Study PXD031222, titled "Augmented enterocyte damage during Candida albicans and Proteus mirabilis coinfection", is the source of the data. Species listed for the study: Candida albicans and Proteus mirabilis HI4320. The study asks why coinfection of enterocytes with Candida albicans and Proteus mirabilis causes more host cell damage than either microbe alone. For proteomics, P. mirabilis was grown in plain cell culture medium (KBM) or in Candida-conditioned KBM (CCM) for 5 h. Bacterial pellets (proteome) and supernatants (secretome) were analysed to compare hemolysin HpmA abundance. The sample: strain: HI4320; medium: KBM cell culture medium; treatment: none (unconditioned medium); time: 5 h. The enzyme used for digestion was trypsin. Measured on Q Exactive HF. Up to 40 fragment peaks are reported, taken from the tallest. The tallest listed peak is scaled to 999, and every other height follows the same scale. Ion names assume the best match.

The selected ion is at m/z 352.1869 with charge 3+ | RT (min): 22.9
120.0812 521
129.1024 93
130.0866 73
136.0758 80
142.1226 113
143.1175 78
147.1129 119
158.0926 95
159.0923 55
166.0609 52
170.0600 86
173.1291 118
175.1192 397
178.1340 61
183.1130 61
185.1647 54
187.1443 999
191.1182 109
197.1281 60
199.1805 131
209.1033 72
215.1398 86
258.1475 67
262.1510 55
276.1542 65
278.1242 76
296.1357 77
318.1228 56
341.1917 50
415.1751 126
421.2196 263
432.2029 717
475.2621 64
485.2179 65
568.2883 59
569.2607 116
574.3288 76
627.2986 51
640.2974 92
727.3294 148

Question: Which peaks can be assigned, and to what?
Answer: y1 +R (175.12), y3 +PC[Carbamidomethyl] (432.20), y4 +H (569.26), y5 +A (640.30), y6 +S (727.33), b2 +TL (215.14), y1-17 (158.09), y2-17 (318.12), y3-17 (415.18), b2-18 (197.13), a2 (187.14), internal AH (209.10), internal SAH-18 (278.12), internal SAH (296.14)

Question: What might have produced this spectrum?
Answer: TLLSAHPC[Carbamidomethyl]R - 99%

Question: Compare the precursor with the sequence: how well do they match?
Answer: Calculation gives m/z 352.1869, hence an error of -0.1 ppm.